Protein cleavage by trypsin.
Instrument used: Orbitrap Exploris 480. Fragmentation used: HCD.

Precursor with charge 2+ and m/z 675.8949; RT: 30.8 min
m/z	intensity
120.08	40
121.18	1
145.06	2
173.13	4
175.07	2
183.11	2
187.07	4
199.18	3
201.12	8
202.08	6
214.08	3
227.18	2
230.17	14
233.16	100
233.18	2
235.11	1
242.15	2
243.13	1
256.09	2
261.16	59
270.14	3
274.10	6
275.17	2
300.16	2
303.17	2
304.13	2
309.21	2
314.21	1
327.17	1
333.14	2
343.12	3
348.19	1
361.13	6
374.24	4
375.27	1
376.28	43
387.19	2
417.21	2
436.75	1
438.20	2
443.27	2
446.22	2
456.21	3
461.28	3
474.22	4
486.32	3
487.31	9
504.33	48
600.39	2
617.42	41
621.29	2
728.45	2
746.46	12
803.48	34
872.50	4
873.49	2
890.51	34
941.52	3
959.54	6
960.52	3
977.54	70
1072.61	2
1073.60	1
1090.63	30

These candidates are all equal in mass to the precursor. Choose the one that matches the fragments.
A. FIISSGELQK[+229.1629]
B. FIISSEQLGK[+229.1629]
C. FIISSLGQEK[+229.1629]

A, which is FIISSGELQK[+229.1629].

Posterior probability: 99%
What each peak is:
- 120.08: immonium F
- 145.06: int(SG)
- 173.13: int(IS-CO)
- 175.07: int(SS)
- 183.11: int(IS-H2O)
- 187.07: int(GE)
- 199.18: int(II-CO)
- 201.12: int(IS)
- 227.18: int(II)
- 230.17: intact tag
- 233.16: a2+
- 242.15: int(LQ)
- 243.13: int(EL)
- 256.09: int(SGE-H2O)
- 261.16: b2+
- 274.10: int(SGE)
- 300.16: int(GEL)
- 314.21: int(IIS)
- 361.13: int(SSGE)
- 374.24: b3+
- 376.28: y1+
- 387.19: int(SGEL)
- 436.75: y6-H2O++
- 443.27: b4-H2O+
- 461.28: b4+
- 486.32: y2-H2O+
- 487.31: y2-NH3+
- 504.33: y2+
- 600.39: y3-NH3+
- 617.42: y3+
- 728.45: y4-H2O+
- 746.46: y4+
- 803.48: y5+
- 872.50: y6-H2O+
- 873.49: y6-NH3+
- 890.51: y6+
- 959.54: y7-H2O+
- 960.52: y7-NH3+
- 977.54: y7+
- 1072.61: y8-H2O+
- 1073.60: y8-NH3+
- 1090.63: y8+